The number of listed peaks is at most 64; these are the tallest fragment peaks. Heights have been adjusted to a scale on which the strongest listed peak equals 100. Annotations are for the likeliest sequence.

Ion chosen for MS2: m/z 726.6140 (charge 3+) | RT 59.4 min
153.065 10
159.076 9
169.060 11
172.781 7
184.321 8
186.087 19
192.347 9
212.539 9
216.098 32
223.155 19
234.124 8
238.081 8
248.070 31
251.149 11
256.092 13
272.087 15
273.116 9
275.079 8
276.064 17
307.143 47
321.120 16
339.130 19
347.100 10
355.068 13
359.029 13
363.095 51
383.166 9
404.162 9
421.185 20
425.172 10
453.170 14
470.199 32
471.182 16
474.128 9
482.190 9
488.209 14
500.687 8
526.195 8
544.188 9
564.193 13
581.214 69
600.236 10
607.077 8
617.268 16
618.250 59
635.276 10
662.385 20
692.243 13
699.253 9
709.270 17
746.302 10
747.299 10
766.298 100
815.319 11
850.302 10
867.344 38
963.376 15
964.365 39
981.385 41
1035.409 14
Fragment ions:
- 159.08: internal TG
- 169.06: b2-NH3
- 186.09: b2
- 216.10: internal TN
- 248.07: internal SC(+57.02)
- 256.09: b3-NH3
- 273.12: b3
- 275.08: internal C(+57.02)N
- 276.06: internal C(+57.02)D
- 307.14: y2
- 347.10: internal C(+57.02)DA
- 363.10: internal SC(+57.02)D
- 404.16: y3-NH3
- 421.19: y3
- 425.17: y7-H2O++
- 470.20: b5-H2O
- 471.18: b5-NH3
- 482.19: y8-H2O++
- 488.21: b5
- 564.19: y4-NH3
- 581.21: y4
- 617.27: b6-H2O
- 618.25: b6-NH3
- 635.28: b6
- 692.24: y5-NH3
- 699.25: y12-NH3++
- 709.27: y5
- 746.30: b7-H2O
- 747.30: b7-NH3
- 766.30: y6
- 867.34: y7
- 963.38: y8-H2O
- 964.37: y8-NH3
- 981.39: y8
Best match: QGSTNFESC(+57.02)DANTGQC(+57.02)NC(+57.02)K
Certainty: 99%
Share of listed intensity explained: 74%
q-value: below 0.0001
Source protein: Uncharacterized protein (TRIADDRAFT_24524, B3RUG1)
Position in protein: 799-817
Observed mass: 2176.820 Da
Order not shown by the fragments: Q1-G2, T4-N5, E7-A11, C18-K19

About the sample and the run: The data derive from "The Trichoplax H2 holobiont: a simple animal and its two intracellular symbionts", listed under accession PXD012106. This one is from Trichoplax sp. H2. The sample: material: whole animals. Digest: trypsin. The mass spectrometer used was Q Exactive, with HCD as the fragmentation method.